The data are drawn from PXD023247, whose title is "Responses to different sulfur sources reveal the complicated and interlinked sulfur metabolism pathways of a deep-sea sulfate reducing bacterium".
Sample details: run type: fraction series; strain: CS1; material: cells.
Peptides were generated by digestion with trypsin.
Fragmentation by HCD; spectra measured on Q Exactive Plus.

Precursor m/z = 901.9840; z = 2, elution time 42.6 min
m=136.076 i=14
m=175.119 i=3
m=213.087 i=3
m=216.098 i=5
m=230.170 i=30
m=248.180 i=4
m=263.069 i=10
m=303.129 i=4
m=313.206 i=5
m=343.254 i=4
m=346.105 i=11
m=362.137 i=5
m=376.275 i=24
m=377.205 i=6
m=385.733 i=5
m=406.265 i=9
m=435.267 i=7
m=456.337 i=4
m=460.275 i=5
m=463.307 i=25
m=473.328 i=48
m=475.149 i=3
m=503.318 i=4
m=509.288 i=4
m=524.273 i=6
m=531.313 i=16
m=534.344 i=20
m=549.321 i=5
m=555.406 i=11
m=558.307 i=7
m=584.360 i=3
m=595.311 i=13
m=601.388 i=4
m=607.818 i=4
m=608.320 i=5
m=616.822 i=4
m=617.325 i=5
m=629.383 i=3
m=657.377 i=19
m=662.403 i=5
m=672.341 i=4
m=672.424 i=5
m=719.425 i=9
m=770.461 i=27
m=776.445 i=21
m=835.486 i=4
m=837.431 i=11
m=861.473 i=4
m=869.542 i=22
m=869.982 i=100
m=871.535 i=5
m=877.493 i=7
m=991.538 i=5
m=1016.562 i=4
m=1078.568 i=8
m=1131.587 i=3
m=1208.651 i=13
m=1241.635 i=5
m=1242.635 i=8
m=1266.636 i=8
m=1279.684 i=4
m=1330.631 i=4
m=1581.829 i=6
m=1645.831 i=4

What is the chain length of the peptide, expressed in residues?
Peptide length = 11 residues.

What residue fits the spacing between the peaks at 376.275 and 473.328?
The separation is 97.053, consistent with proline (P) at residue mass 97.053.

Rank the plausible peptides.
[+229.1629]-M[+15.9949]FAPFEYAQPK[+229.1629] (confident, 99%)

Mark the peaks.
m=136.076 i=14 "Imm-Y"
m=175.119 i=3 "?"
m=213.087 i=3 "?"
m=216.098 i=5 "?"
m=230.170 i=30 "whole tag"
m=248.180 i=4 "?"
m=263.069 i=10 "?"
m=303.129 i=4 "?"
m=313.206 i=5 "?"
m=343.254 i=4 "?"
m=346.105 i=11 "?"
m=362.137 i=5 "?"
m=376.275 i=24 "y1"
m=377.205 i=6 "b1"
m=385.733 i=5 "?"
m=406.265 i=9 "?"
m=435.267 i=7 "?"
m=456.337 i=4 "?"
m=460.275 i=5 "b2-CH4SO"
m=463.307 i=25 "?"
m=473.328 i=48 "y2"
m=475.149 i=3 "?"
m=503.318 i=4 "?"
m=509.288 i=4 "?"
m=524.273 i=6 "b2"
m=531.313 i=16 "b3-CH4SO"
m=534.344 i=20 "?"
m=549.321 i=5 "?"
m=555.406 i=11 "?"
m=558.307 i=7 "?"
m=584.360 i=3 "y3-NH3"
m=595.311 i=13 "b3"
m=601.388 i=4 "y3"
m=607.818 i=4 "?"
m=608.320 i=5 "?"
m=616.822 i=4 "?"
m=617.325 i=5 "?"
m=629.383 i=3 "?"
m=657.377 i=19 "?"
m=662.403 i=5 "?"
m=672.341 i=4 "?"
m=672.424 i=5 "y4"
m=719.425 i=9 "?"
m=770.461 i=27 "?"
m=776.445 i=21 "?"
m=835.486 i=4 "y5"
m=837.431 i=11 "?"
m=861.473 i=4 "?"
m=869.542 i=22 "?"
m=869.982 i=100 "precursor-CH4SO²⁺"
m=871.535 i=5 "?"
m=877.493 i=7 "?"
m=991.538 i=5 "?"
m=1016.562 i=4 "?"
m=1078.568 i=8 "?"
m=1131.587 i=3 "?"
m=1208.651 i=13 "y8"
m=1241.635 i=5 "?"
m=1242.635 i=8 "?"
m=1266.636 i=8 "b9-CH4SO"
m=1279.684 i=4 "y9"
m=1330.631 i=4 "b9"
m=1581.829 i=6 "?"
m=1645.831 i=4 "?"
Probably mixed in: [+229.1629]-DVNVLVM[+15.9949]DTEVYSNTGGQASK[+229.1629] (3+), giving y2 463.307 | y3 534.344 | b3 558.307 | b4 657.377 | y4 662.403 | y5 719.425 | b5 770.461 | y6 776.445 | y7 877.493 | y8 991.538 | b7 1016.562 | y9 1078.568 | b8 1131.587 | y10 1241.635